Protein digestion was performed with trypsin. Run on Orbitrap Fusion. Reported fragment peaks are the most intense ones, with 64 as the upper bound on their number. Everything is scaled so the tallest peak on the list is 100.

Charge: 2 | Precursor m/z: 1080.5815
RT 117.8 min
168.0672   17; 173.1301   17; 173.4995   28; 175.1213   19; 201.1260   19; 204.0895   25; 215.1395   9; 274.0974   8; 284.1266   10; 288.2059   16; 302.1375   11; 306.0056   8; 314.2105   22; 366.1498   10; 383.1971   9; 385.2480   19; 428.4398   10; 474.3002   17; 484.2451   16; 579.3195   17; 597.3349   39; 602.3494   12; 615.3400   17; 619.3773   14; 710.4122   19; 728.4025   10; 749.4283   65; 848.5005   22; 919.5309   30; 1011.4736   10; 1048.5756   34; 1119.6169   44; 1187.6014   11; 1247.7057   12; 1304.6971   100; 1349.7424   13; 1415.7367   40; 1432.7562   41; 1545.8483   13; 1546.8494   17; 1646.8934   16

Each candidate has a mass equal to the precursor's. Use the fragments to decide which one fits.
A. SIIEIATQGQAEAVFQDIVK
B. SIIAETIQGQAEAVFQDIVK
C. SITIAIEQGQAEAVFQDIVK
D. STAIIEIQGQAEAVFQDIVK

B
Matched b and y ions per candidate: 11 for A, 15 for B, 10 for C and 11 for D.

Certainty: firm, 99%
Interpreted peaks:
mz,ion
173.1301,a2
201.1260,b2
215.1395,int. TI
284.1266,int. AET-H2O
302.1375,int. AET
314.2105,b3
385.2480,b4
474.3002,y4
597.3349,b6-H2O
602.3494,y5
615.3400,b6
710.4122,b7-H2O
749.4283,y6
848.5005,y7
919.5309,y8
1048.5756,y9
1119.6169,y10
1304.6971,y12
1415.7367,y13-NH3
1432.7562,y13
1545.8483,y14
1546.8494,y14+i
1646.8934,y15